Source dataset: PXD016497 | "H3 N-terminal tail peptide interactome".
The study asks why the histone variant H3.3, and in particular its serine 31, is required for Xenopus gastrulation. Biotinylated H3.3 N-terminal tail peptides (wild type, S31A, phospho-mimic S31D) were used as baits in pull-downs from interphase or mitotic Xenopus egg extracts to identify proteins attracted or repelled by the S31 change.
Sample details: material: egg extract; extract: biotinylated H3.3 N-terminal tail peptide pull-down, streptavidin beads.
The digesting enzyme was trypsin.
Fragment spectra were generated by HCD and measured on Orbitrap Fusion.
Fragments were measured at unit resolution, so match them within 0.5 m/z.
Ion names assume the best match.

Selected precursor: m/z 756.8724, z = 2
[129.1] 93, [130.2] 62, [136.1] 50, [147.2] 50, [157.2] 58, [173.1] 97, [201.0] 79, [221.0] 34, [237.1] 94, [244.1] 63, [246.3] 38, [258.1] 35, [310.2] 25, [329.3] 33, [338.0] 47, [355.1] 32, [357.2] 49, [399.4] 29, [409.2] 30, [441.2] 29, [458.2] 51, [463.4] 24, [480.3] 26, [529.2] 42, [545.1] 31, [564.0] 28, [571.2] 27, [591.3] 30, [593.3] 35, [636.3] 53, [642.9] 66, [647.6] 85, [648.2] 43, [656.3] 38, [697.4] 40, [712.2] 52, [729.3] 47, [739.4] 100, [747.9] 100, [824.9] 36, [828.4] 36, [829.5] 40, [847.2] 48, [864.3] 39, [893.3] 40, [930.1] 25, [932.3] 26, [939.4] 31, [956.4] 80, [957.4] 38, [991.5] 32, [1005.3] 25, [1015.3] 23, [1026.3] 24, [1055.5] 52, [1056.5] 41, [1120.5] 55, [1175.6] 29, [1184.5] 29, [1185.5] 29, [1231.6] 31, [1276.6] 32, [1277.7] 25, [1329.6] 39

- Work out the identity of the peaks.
  y1: 147.2
y2: 246.3
y3: 409.2
y4: 480.3
y7: 828.4
y8: 956.4
y9: 1055.5
y10: 1184.5
b2: 201.0
b4: 458.2
b4-NH3: 441.2
b9-H2O: 1015.3
a2: 173.1
precursor-H2O^2+: 747.9
imm. Y: 136.1
y8 M+1: 957.4
y9 M+1: 1056.5

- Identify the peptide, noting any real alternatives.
  SLQEVQM(+15.99)SNAYVK, 99%

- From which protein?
  Tumor protein D52-like 2 S homeolog isoform X1 (tpd52l2.S, A0A8J1LW33), residues 103 to 115 (shared; other genes: 3).

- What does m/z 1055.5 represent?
  The peak at m/z 1055.5 belongs to y9, i.e. the last 9 residues (VQMSNAYVK), charge 1+.

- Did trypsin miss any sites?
  No missed sites.